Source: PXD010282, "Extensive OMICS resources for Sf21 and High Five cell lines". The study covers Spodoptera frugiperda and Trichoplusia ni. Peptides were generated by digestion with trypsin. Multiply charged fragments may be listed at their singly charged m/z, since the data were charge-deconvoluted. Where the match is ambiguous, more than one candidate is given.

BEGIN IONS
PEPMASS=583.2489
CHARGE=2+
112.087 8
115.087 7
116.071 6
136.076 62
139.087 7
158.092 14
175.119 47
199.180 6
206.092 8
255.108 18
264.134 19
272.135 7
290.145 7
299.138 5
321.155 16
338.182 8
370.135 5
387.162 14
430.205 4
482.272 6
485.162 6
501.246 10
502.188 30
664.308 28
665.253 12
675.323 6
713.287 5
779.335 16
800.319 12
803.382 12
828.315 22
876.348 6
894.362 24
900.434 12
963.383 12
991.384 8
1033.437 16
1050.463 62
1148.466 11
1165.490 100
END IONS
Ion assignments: 175.119 y1 +R; 338.182 y2 +Y; 501.246 y3 +Y; 664.308 y4 +Y; 779.335 y5 +D; 894.362 y6 +D; 1050.463 y7 +R; 272.135 b2 +DR; 387.162 b3 +D; 502.188 b4 +D; 665.253 b5 +Y; 828.315 b6 +Y; 991.384 b7 +Y; 158.092 y1-NH3; 321.155 y2-NH3; 876.348 y6-H2O; 1033.437 y7-NH3; 255.108 b2-NH3; 370.135 b3-NH3; 485.162 b4-NH3; 800.319 a6; 963.383 a7; 1165.490 prec; 112.087 imm. R-NH3; 136.076 imm. Y
Top candidate: DRDDYYYR (99%)
Modifications: none; Chemical formula: C51H68N14O18; Theoretical neutral mass: 1164.4836 Da; Matched intensity: 82%; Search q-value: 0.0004; Precursor neutral mass: 1164.483 Da; Residues whose order the peaks leave open: none